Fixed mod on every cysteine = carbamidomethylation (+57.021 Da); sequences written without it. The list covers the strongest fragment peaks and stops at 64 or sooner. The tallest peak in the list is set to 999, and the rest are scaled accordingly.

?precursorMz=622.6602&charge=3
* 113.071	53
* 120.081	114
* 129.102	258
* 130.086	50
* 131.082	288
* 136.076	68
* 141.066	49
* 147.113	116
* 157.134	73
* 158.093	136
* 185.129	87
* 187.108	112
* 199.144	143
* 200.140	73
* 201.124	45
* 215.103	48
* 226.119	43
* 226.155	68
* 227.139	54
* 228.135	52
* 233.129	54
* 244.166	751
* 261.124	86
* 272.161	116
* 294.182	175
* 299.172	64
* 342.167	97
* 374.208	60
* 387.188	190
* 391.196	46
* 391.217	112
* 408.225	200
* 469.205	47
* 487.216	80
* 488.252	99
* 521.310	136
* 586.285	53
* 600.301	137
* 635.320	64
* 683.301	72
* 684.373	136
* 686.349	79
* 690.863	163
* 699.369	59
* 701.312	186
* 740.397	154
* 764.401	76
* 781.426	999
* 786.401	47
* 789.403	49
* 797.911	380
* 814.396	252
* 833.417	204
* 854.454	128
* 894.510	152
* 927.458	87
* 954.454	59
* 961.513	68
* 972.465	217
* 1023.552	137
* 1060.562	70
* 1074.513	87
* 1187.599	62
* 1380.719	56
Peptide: unidentified
Measured neutral mass: 1864.959 Da

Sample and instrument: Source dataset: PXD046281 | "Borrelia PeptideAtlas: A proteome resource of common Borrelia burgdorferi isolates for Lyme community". Sample origin: Borreliella burgdorferi. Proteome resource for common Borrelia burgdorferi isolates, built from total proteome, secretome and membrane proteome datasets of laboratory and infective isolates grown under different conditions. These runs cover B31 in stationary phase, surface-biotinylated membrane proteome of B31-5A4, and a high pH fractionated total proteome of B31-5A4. Sample conditions: run type: fraction series; strain: B31-5A4; extract: total proteome, high pH reversed-phase fractionation; fraction: fraction 2.